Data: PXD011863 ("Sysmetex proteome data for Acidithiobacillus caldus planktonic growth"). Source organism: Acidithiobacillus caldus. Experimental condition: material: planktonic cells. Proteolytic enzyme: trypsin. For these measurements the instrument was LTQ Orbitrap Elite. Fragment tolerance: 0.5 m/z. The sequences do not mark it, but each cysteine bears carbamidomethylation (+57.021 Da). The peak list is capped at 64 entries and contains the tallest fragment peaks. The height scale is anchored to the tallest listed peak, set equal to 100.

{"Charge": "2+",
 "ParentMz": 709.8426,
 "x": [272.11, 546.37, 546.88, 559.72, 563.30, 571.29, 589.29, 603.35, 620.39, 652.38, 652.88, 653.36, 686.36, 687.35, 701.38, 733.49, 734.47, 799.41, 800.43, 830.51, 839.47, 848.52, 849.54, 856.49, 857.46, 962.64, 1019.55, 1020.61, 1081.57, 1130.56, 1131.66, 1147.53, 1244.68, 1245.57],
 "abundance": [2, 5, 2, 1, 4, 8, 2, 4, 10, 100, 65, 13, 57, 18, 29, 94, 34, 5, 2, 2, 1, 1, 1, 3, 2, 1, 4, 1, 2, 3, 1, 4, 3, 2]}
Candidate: DRQGNDIGPQYR - 99%
Calculated monoisotopic mass: 1417.6698 Da
Bond coverage: 9 of 11
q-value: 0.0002
Observed mass: 1417.671 Da
Residues the ladder does not order: G4-N5, P9-Q10
Peak identities: 272.11: b2; 546.37: y4-17; 563.30: y4; 571.29: b5; 603.35: y5-17; 620.39: y5; 652.38: y11^2; 686.36: b6; 687.35: b6 isotope; 733.49: y6; 734.47: y6 isotope; 799.41: b7; 800.43: b7 isotope; 830.51: y7-18; 839.47: b8-17; 856.49: b8; 857.46: b8 isotope; 1019.55: y9; 1020.61: y9 isotope; 1081.57: b10; 1130.56: y10-17; 1131.66: y10-17 isotope; 1147.53: y10; 1244.68: b11; 1245.57: b11 isotope